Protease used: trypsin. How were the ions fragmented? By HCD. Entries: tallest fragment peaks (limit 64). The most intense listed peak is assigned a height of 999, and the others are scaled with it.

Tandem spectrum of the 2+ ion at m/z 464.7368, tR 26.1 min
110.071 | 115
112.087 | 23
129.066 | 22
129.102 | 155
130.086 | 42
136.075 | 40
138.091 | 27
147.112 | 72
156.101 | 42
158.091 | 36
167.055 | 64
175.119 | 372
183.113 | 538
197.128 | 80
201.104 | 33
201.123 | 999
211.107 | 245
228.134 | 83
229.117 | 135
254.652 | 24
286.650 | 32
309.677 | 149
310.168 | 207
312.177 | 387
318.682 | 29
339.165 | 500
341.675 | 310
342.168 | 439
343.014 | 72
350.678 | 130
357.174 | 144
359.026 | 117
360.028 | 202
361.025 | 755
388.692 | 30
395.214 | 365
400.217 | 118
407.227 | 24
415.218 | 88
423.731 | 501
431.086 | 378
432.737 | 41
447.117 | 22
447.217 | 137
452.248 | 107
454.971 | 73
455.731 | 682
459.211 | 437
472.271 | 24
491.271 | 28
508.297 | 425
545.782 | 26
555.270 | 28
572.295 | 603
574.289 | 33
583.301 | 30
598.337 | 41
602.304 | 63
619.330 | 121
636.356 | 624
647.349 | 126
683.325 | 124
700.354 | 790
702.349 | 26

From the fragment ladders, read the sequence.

Since the precursor at m/z 464.7368 has charge 2+, its neutral mass is 927.459 Da.

y series, C-terminal residue first, counted from water plus a proton (19.018):
y1 175.119: +156.101 = R
y2 312.177: +137.058 = H
y3 459.211: +147.034 = M(+15.99)
y4 572.295: +113.084 = L/I
y5 700.354: +128.059 = Q
End of the y ladder to MH+: 228.11 = a gap (could be D + L/I, or E + V, or M + P, in either order)

b series, reading in from the N-terminus, initial value a proton (1.007):
b2 229.117: +228.110 = a gap (could be D + L/I, or E + V, or M + P, in either order)
b3 357.174: +128.057 = Q

Reading, N- to C-terminus: [gap 228.110]QLM[Oxidation]HR (unresolved stretches are given as masses). Any L could be I.

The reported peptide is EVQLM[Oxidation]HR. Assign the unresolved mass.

228.110: EV, 228.111 by calculation
Calculated mass 927.460 Da; observed 927.459 Da.

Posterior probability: 99%
Annotated peaks: 110.071 is immonium H | 112.087 is immonium R-NH3 | 158.091 is y_1-NH3 | 175.119 is y_1 | 201.123 is a_2 | 211.107 is b_2-H2O | 228.134 is int. VQ | 229.117 is b_2 | 254.652 is y_4-CH4SO²⁺ | 286.650 is y_4²⁺ | 312.177 is y_2 | 318.682 is y_5-CH4SO²⁺ | 339.165 is b_3-H2O | 342.168 is y_5-NH3²⁺ | 350.678 is y_5²⁺ | 357.174 is b_3 | 395.214 is y_3-CH4SO | 400.217 is y_6²⁺ | 432.737 is precursor-CH4SO²⁺ | 452.248 is b_4-H2O | 455.731 is precursor-H2O²⁺ | 459.211 is y_3 | 508.297 is y_4-CH4SO | 555.270 is y_4-NH3 | 572.295 is y_4 | 636.356 is y_5-CH4SO | 683.325 is y_5-NH3 | 700.354 is y_5